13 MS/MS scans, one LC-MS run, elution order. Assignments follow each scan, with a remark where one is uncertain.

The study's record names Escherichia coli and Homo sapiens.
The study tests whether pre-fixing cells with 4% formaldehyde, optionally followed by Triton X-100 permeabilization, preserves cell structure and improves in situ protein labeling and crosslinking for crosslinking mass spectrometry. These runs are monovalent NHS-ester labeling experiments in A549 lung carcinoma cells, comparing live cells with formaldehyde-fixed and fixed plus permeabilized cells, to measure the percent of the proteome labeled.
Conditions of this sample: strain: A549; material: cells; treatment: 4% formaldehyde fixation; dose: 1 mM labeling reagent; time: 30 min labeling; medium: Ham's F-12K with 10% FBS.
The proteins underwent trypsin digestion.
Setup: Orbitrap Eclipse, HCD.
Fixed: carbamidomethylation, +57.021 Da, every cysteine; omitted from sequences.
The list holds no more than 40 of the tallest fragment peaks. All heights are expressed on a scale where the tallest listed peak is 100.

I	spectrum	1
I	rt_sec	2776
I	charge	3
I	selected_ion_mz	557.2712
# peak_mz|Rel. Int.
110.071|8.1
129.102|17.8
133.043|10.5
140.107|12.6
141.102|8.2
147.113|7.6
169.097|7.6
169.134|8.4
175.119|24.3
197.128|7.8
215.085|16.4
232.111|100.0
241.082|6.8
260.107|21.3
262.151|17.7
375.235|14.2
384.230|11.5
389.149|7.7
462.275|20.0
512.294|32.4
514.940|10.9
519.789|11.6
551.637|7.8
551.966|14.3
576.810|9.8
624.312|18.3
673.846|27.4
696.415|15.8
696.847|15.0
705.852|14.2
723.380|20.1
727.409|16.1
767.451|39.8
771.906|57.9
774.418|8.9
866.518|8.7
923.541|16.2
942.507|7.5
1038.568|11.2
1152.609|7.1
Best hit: CVEENN[Deamidated]GVAK[Propionyl]HISR
Reliability: 90%
Mods: deamidation on N6 and propionylation on K10
Peaks accounted for: 232.111 a2, 767.451 y6, 512.294 y4, 175.119 y1, 260.107 b2, 462.275 y8 2+, 262.151 y2, 923.541 y8, 696.415 y5, 696.847 y12-H2O 2+, 705.852 y12 2+, 375.235 y3, 519.789 y9 2+, 384.230 y6 2+, 1038.568 y9, 133.043 a1, 576.810 y10 2+, 866.518 y7, 110.071 immonium H, 389.149 b3, 1152.609 y10

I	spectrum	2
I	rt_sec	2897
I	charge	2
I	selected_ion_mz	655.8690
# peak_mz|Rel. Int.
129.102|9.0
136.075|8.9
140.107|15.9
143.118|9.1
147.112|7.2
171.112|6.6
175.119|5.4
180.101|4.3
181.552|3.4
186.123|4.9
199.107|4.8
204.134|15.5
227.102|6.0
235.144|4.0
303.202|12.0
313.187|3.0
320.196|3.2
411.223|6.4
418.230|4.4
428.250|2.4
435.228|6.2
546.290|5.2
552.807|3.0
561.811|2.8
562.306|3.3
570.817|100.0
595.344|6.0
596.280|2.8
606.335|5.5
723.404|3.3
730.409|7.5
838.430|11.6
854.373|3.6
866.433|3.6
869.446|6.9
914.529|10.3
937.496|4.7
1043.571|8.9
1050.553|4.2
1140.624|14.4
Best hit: VAPEK[Propionyl]K[Propionyl]QDVGK
Reliability: 90%
Mods: propionylation on K5 and propionylation on K6
Peaks accounted for: 570.817 y9 2+, 204.134 y2, 1140.624 y9, 303.202 y3, 838.430 PEK[Propionyl]K[Propionyl]QD internal, 914.529 y7, 143.118 a2, 129.102 y1-H2O, 1043.571 y8, 730.409 y6, 147.112 y1, 171.112 b2, 411.223 PEK[Propionyl] internal, 227.102 PE internal, 595.344 PEK[Propionyl]K[Propionyl] internal, 606.335 y10 2+, 546.290 y5, 186.123 y2-H2O, 199.107 PE-CO internal, 418.230 y4, 723.404 PEK[Propionyl]K[Propionyl]Q internal, 562.306 y9-NH3 2+, 313.187 K[Propionyl]Q internal, 561.811 y9-H2O 2+

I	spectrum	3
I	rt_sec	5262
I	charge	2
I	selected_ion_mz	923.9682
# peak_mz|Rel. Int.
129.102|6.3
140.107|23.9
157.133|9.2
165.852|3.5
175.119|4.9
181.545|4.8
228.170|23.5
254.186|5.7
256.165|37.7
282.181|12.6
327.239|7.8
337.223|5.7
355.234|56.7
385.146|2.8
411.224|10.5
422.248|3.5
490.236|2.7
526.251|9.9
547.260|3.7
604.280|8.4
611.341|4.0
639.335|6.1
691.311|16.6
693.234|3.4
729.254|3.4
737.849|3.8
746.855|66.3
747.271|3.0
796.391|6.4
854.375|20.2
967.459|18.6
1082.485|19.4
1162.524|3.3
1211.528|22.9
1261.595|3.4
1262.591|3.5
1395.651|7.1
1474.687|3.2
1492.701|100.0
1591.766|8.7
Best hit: K[Propionyl]AVPK[Propionyl]EDIYSGGGGGGSR
Reliability: 90%
Mods: propionylation on K1 and propionylation on K5
Peaks accounted for: 1492.701 y15, 746.855 y15 2+, 355.234 b3, 256.165 b2, 228.170 a2, 1211.528 y13, 854.375 y10, 1082.485 y12, 967.459 y11, 691.311 y9, 282.181 PK[Propionyl] internal, 411.224 PK[Propionyl]E internal, 526.251 PK[Propionyl]ED internal, 157.133 a1, 1591.766 y16, 604.280 y8, 327.239 a3, 1395.651 y14, 796.391 y16 2+, 639.335 PK[Propionyl]EDI internal, 254.186 PK[Propionyl]-CO internal, 337.223 b3-H2O, 175.119 y1, 737.849 y15-H2O 2+, 547.260 y7, 1474.687 y15-H2O, 490.236 y6

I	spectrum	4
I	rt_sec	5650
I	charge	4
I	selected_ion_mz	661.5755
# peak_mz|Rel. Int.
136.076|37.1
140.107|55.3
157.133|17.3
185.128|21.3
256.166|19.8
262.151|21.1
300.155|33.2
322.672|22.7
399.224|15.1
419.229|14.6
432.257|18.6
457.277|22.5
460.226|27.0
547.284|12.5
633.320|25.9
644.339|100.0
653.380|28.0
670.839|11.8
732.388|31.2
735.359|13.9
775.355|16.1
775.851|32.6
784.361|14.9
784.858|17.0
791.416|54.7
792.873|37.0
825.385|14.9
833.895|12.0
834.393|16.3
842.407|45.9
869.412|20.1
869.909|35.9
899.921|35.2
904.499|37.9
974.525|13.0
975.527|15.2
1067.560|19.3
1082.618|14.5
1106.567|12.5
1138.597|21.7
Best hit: K[Propionyl]THIQDNHDGTYTVAYVPDVTGR
Reliability: 15%
Runners-up: [Propionyl]-KTHIQDNHDGTYTVAYVPDVTGR - 15%; something unlisted - 70%
Peaks accounted for (first sequence): 644.339 y6, 136.076 immonium Y, 869.909 b15 2+ iso1, 775.851 b13-NH3 2+, 322.672 y6 2+, 869.412 b15 2+, 432.257 y4, 157.133 a1, 784.858 b13 2+ iso1, 834.393 b14 2+ iso1, 775.355 b13-H2O 2+, 825.385 b14-NH3 2+, 784.361 b13 2+, 547.284 y5, 833.895 b14 2+

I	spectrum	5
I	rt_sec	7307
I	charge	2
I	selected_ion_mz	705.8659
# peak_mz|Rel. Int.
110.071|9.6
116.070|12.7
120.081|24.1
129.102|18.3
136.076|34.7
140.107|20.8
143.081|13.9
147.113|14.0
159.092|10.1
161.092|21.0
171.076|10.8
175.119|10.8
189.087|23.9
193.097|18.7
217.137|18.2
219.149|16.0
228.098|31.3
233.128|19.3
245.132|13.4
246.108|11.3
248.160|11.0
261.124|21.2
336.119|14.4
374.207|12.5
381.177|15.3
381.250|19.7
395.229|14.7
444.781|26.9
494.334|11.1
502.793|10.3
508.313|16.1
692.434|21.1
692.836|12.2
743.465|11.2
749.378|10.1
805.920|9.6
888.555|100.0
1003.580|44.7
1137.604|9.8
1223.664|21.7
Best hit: ICDFGFAK[Propionyl]QLR
Reliability: 35%
Runners-up: something unlisted - 65%
Peaks accounted for: 120.081 immonium F, 175.119 y1, 1137.604 y9

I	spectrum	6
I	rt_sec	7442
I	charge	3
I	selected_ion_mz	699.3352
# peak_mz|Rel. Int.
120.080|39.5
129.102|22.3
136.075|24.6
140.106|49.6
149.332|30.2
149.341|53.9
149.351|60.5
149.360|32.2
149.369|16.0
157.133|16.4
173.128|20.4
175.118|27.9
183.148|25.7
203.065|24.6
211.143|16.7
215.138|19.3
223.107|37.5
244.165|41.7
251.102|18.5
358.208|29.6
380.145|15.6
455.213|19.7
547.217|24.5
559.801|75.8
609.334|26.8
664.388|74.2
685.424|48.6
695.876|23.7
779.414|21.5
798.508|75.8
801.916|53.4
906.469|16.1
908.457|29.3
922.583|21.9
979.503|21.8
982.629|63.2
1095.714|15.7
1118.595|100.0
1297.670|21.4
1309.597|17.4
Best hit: SDDDGFEIVPIEDPAK[Propionyl]HR
Reliability: 40%
Runners-up: something unlisted - 60%
Peaks accounted for: 1118.595 y9, 559.801 y9 2+, 664.388 y5, 120.080 immonium F, 908.457 y7, 175.118 y1, 609.334 y10 2+, 203.065 b2, 779.414 y6, 455.213 PIED internal

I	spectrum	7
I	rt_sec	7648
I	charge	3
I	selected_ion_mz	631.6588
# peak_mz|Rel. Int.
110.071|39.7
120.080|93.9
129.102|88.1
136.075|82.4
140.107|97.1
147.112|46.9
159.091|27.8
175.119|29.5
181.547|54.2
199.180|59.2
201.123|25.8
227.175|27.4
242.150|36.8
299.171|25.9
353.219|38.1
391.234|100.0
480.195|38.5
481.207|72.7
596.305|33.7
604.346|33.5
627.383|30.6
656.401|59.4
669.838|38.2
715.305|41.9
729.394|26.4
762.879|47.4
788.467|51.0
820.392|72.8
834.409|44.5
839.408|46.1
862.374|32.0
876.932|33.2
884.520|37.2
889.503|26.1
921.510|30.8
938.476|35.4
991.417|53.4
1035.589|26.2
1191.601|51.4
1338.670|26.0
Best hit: GIHEYDFEIK[Propionyl]NVPFK at M+1
Reliability: 90%
Mods: propionylation on K10
Peaks accounted for: 391.234 y3, 120.080 immonium F, 129.102 y1-H2O, 136.075 immonium Y, 991.417 b8, 788.467 y6, 147.112 y1, 715.305 b6, 110.071 immonium H, 884.520 y7-NH3, 604.346 y5, 862.374 b7

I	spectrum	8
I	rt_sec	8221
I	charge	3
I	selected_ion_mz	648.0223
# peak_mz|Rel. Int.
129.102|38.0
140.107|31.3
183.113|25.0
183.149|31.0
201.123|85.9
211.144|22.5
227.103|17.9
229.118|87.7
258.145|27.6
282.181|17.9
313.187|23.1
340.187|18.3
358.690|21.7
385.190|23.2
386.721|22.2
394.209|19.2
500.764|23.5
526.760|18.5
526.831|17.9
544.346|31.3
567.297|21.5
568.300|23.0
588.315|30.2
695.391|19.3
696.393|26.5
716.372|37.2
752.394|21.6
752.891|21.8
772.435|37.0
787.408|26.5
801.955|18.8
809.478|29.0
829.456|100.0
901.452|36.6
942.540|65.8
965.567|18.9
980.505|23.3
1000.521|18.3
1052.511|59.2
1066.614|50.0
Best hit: K[Propionyl]QFGAQANVIGPWIQTK
Reliability: 40%
Runners-up: [Propionyl]-KQFGAQANVIGPWIQTK - 30%; something unlisted - 30%
Peaks accounted for (first sequence): 829.456 y7, 942.540 y8, 129.102 y1-H2O, 716.372 b6, 772.435 y6, 901.452 b8, 588.315 b5, 787.408 b7, 500.764 b9 2+, 313.187 b2, 386.721 y6 2+, 358.690 b6 2+, 394.209 b7 2+, 1000.521 b9

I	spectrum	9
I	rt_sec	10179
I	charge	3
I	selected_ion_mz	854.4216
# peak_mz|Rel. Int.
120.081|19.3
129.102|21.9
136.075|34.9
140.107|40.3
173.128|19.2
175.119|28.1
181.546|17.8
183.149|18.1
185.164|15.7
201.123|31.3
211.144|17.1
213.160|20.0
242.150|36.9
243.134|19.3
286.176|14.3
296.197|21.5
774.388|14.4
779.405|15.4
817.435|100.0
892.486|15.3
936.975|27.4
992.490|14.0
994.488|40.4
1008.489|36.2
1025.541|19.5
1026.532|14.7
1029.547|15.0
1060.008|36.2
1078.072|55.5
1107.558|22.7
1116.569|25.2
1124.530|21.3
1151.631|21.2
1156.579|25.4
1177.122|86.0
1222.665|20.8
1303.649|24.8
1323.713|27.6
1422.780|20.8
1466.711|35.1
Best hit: ISIEMN[Deamidated]GTLEDQLSHLK[Propionyl]QYER
Reliability: 40%
Runners-up: something unlisted - 60%
Peaks accounted for: 994.488 y16 2+, 1060.008 y17 2+, 136.075 immonium Y, 201.123 b2, 175.119 y1, 936.975 y15 2+, 1116.569 y8, 296.197 b3-H2O, 1124.530 y18 2+, 173.128 a2, 779.405 y5, 892.486 y6, 1029.547 y7

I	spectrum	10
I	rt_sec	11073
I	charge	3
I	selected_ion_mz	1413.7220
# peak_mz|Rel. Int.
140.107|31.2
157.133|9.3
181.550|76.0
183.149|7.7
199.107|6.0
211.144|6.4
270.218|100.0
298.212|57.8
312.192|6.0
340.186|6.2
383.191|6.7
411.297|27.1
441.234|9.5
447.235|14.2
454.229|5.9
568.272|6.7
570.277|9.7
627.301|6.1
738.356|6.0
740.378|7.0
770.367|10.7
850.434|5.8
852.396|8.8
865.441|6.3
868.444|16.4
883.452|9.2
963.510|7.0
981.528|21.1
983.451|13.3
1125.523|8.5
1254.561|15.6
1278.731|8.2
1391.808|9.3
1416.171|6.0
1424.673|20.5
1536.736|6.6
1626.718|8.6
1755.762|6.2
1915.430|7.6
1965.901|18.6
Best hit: K[Propionyl]IIPTLEEGLQLPSPTATSQLPLESDAVECLNYQHYK
Reliability: 35%
Runners-up: [Propionyl]-KIIPTLEEGLQLPSPTATSQLPLESDAVECLNYQHYK - 5%; something unlisted - 60%
Peaks accounted for (first sequence): 270.218 a2, 298.212 b2, 411.297 b3, 1424.673 y11, 1965.901 y16, 1254.561 y9, 447.235 y3, 983.451 y16 2+, 570.277 PTLEE internal, 441.234 PTLE internal, 157.133 a1, 1391.808 b12, 852.396 y6, 1626.718 y13, 1125.523 y8, 1278.731 b11, 183.149 IP-CO internal, 383.191 PSPT internal, 1536.736 y27-NH3 2+, 211.144 IP internal, 1755.762 y14, 340.186 PLE internal, 627.301 PTLEEG internal, 738.356 y5, 199.107 PT internal, 312.192 IPT internal, 1416.171 y25-NH3 2+, 454.229 PSPTA internal

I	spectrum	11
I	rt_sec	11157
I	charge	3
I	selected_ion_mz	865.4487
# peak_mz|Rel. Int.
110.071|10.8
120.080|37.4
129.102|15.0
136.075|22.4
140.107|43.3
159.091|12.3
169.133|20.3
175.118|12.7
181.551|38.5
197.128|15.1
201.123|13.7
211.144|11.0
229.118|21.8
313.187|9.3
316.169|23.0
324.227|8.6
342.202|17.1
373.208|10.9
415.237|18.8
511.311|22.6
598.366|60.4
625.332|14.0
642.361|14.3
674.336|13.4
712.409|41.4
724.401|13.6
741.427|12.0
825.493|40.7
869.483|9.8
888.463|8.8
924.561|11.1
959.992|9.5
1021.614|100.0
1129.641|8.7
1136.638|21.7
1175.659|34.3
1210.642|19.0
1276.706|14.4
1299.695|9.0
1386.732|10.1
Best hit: MK[Propionyl]VYVPTGFSAFPFELLHTPEK
Reliability: 40%
Runners-up: something unlisted - 60%
Peaks accounted for: 120.080 immonium F, 316.169 b2, 136.075 immonium Y, 229.118 y4-NH3 2+, 1210.642 y10, 415.237 b3, 129.102 y1-H2O, 724.401 y6, 373.208 y3, 110.071 immonium H

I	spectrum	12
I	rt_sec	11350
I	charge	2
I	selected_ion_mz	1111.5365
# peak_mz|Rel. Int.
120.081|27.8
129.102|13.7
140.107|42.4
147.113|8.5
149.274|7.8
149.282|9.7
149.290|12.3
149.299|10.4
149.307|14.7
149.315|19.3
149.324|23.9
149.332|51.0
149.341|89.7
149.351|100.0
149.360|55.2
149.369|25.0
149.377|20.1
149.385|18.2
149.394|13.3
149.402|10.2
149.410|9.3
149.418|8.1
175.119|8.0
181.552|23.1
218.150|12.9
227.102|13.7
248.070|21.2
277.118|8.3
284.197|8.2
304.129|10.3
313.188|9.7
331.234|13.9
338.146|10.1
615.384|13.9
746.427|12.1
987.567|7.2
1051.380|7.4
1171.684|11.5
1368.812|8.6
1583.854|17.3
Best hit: SCFEDPEWK[Propionyl]QLMGQVLAK
Reliability: 90%
Mods: propionylation on K9
Peaks accounted for: 120.081 immonium F, 248.070 b2, 1583.854 y13, 331.234 y3, 615.384 y6, 129.102 y1-H2O, 218.150 y2, 746.427 y7, 1171.684 y10, 147.113 y1, 1051.380 b8, 987.567 y9

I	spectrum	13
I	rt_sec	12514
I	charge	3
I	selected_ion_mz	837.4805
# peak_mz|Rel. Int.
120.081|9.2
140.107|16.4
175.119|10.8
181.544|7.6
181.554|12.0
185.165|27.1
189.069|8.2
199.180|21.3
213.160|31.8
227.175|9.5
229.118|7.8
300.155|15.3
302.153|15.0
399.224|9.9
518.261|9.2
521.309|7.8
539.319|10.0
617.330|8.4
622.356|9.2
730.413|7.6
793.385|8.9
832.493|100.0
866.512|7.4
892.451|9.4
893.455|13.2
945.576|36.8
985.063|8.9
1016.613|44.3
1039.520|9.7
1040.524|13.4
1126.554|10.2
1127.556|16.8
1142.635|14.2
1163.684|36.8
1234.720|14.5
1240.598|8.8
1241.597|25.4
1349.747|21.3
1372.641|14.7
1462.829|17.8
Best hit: IIDSLFNTVTDK[Propionyl]KIAILGFAFK
Reliability: 15%
Runners-up: IIDSLFNTVTDKK[Propionyl]IAILGFAFK - 10%; IIDSLFNTVTDKKIAILGFAFK[Propionyl] - 5%; something unlisted - 70%
Peaks accounted for (first sequence): 199.180 a2, 1142.635 y20 2+, 227.175 b2, 120.081 immonium F, 985.063 y17 2+, 866.512 y8